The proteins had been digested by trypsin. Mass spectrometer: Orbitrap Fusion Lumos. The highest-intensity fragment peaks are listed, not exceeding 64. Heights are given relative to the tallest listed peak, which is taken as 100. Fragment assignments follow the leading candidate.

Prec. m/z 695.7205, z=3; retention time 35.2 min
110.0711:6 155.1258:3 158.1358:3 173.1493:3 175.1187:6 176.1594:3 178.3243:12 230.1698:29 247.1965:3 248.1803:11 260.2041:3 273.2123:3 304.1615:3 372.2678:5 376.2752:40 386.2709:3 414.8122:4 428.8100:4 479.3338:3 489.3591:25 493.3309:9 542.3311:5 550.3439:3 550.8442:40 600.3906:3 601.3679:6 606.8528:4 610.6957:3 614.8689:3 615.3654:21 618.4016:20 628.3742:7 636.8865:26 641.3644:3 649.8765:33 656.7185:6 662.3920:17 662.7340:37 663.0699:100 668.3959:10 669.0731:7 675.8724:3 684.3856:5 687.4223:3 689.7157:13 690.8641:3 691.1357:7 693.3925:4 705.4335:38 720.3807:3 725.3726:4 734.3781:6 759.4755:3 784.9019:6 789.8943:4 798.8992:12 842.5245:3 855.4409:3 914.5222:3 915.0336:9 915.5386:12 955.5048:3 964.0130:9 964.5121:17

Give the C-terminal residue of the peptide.
Lysine [K].

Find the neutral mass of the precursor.
2084.140 Da [(m/z − 1.00728) × 3].

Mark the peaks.
m/z 376.2752: y_1
m/z 489.3591: y_2
m/z 618.4016: y_3
m/z 705.4335: y_4
m/z 386.2709: b_1
m/z 372.2678: b_2 2+
m/z 428.8100: b_3 2+
m/z 493.3309: b_4 2+
m/z 550.8442: b_5 2+
m/z 615.3654: b_6 2+
m/z 690.8641: b_7 2+
m/z 734.3781: b_8 2+
m/z 798.8992: b_9 2+
m/z 855.4409: b_10 2+
m/z 600.3906: y_3-H2O
m/z 687.4223: y_4-H2O
m/z 542.3311: b_5-NH3 2+
m/z 606.8528: b_6-NH3 2+
m/z 725.3726: b_8-H2O 2+
m/z 789.8943: b_9-H2O 2+
m/z 689.7157: p-H2O 3+
m/z 230.1698: tag ion

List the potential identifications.
(tmt)-RK(tmt)LEDEC(triox)SELK(tmt)
Match probability: 90%

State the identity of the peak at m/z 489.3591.
The peak at m/z 489.3591 belongs to y_2, i.e. the last 2 residues (LK), charge 1+.

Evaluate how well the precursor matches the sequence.
The calculated m/z comes out at 695.7203, for an error of +0.2 ppm.

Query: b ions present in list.
b1, b2, b3, b4, b5, b6, b7, b8, b9 and b10.